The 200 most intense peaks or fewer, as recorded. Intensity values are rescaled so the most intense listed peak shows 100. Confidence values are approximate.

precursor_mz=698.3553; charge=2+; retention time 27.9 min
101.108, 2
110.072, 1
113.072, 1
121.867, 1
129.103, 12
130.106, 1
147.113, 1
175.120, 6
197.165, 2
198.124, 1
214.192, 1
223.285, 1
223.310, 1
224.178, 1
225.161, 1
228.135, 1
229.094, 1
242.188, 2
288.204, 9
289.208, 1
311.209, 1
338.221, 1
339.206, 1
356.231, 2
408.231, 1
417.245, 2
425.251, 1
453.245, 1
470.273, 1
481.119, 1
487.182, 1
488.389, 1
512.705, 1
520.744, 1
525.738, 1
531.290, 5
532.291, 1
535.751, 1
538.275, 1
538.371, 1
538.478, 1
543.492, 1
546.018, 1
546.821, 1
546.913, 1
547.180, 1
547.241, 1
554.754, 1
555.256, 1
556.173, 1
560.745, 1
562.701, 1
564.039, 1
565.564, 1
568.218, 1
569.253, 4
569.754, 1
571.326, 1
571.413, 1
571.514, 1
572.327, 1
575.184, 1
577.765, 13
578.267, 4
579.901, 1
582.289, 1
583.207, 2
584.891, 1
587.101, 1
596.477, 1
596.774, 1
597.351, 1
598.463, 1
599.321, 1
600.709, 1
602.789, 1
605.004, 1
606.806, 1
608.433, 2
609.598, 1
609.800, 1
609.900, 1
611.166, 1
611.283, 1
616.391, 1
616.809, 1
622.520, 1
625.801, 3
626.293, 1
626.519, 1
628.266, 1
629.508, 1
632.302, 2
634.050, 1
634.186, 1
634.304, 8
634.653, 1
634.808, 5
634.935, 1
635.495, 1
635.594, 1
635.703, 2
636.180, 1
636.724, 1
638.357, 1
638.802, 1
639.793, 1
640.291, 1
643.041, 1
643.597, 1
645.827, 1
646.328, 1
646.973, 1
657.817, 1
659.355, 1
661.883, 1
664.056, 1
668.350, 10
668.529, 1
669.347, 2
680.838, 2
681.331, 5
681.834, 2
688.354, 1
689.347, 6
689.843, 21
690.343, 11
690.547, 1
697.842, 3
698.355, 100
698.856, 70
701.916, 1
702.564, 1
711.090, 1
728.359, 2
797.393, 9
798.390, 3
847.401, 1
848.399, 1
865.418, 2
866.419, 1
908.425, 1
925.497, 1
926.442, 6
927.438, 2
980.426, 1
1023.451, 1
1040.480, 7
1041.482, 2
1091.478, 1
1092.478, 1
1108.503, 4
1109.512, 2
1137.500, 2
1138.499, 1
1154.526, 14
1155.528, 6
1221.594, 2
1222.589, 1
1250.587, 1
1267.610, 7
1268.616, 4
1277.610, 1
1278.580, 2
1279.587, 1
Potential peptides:
1. KLNNEEHNELR, 99%
Molecular formula: C57H94N20O21; Calculated monoisotopic mass: 1394.6902 Da; Taxon: Homo sapiens; Measured neutral mass: 1394.696 Da; Specificity: one end was not made by the enzyme
Peak identities: 101.11 -> a1 | 110.07 -> imm. H | 175.12 -> y1 | 214.19 -> a2 | 224.18 -> b2-18 | 225.16 -> b2-17 | 228.14 -> internal LN | 229.09 -> internal NN | 242.19 -> b2 | 288.20 -> y2 | 289.21 -> y2 13C | 338.22 -> b3-18 | 339.21 -> b3-17 | 356.23 -> b3 | 417.25 -> y3 | 453.25 -> b4-17 | 470.27 -> b4 | 487.18 -> internal NNEE | 520.74 -> y8(2+) | 531.29 -> y4 | 532.29 -> y4 13C | 554.75 -> b9(2+) | 555.26 -> b9(2+) 13C | 569.25 -> y9-17(2+) | 569.75 -> y9-17(2+) 13C | 571.33 -> a5 | 572.33 -> a5 13C | 577.77 -> y9(2+) | 578.27 -> y9(2+) 13C | 582.29 -> b5-17 | 599.32 -> b5 | 602.79 -> b10-17(2+) | 625.80 -> y10-17(2+) | 634.30 -> y10(2+) | 634.81 -> y10(2+) 13C | 668.35 -> y5 | 689.35 -> precursor-18(2+) | 689.84 -> precursor-17(2+) | 690.34 -> precursor-17(2+) 13C | 698.36 -> precursor(2+) | 698.86 -> precursor(2+) 13C | 728.36 -> b6 | 797.39 -> y6 | 798.39 -> y6 13C | 847.40 -> b7-18 | 848.40 -> b7-18 13C | 865.42 -> b7 | 866.42 -> b7 13C | 908.43 -> y7-18 | 926.44 -> y7 | 927.44 -> y7 13C | 1023.45 -> y8-17 | 1040.48 -> y8 | 1041.48 -> y8 13C | 1091.48 -> b9-17 | 1092.48 -> b9-17 13C | 1108.50 -> b9 | 1109.51 -> b9 13C | 1137.50 -> y9-17 | 1138.50 -> y9-17 13C | 1154.53 -> y9 | 1155.53 -> y9 13C | 1221.59 -> b10 | 1222.59 -> b10 13C | 1250.59 -> y10-17 | 1267.61 -> y10 | 1268.62 -> y10 13C

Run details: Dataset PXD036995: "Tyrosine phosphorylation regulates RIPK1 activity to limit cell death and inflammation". Taxonomy: Homo sapiens. Protease for the digest: trypsin. Run on Orbitrap Fusion, fragmented with HCD.